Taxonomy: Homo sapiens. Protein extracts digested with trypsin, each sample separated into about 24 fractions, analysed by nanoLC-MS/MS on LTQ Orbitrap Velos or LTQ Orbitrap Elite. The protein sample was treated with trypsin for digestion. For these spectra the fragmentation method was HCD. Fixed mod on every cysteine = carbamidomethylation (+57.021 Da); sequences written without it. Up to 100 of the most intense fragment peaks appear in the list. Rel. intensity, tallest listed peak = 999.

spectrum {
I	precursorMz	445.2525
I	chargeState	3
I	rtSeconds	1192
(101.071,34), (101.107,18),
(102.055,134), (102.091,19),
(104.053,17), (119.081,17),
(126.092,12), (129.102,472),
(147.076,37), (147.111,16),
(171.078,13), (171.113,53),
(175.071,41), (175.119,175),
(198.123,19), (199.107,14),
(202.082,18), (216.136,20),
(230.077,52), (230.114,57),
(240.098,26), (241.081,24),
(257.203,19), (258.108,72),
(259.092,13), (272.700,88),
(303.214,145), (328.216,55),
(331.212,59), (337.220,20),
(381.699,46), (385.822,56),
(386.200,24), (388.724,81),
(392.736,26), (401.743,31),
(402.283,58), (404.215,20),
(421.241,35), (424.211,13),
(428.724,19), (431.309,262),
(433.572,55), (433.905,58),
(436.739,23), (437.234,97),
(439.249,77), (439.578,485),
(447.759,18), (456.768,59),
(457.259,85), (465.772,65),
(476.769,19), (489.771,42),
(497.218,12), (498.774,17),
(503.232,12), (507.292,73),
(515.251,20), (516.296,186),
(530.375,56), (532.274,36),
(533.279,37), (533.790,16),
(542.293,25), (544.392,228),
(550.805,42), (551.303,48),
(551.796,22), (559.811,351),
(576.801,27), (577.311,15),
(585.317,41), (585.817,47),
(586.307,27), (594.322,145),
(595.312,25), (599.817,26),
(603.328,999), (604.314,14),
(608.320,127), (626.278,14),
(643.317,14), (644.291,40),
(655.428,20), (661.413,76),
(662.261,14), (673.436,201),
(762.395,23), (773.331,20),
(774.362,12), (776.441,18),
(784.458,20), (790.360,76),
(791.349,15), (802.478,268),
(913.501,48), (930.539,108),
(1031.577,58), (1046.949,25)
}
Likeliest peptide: KSSTQEEIKKR
Match confidence: 0.99
Modifications: none
Intensity explained: 70%
Species: Homo sapiens
Stretches of unproven order: none
Marked peaks:
- 101.07: immonium Q
- 101.11: a1
- 102.06: immonium E
- 147.08: internal SS-CO
- 175.07: internal SS
- 175.12: y1
- 198.12: b2-H2O
- 199.11: b2-NH3
- 216.14: b2
- 230.11: internal TQ
- 240.10: internal QE-H2O
- 241.08: internal EE-H2O
- 258.11: internal QE
- 259.09: internal EE
- 272.70: y4²⁺
- 303.21: y2
- 328.22: y5-H2O²⁺
- 337.22: y5²⁺
- 386.20: b4-H2O
- 392.74: y6-H2O²⁺
- 401.74: y6²⁺
- 404.22: b4
- 431.31: y3
- 439.25: prec-H2O³⁺
- 439.58: prec-NH3³⁺
- 456.77: y7-H2O²⁺
- 457.26: y7-NH3²⁺
- 465.77: y7²⁺
- 507.29: y8-H2O²⁺
- 515.25: b5-NH3
- 516.30: y8²⁺
- 532.27: b5
- 544.39: y4
- 550.81: y9-H2O²⁺
- 551.30: y9-NH3²⁺
- 559.81: y9²⁺
- 594.32: y10-H2O²⁺
- 603.33: y10²⁺
- 644.29: b6-NH3
- 655.43: y5-H2O
- 673.44: y5
- 773.33: b7-NH3
- 790.36: b7
- 802.48: y6
- 930.54: y7
- 1031.58: y8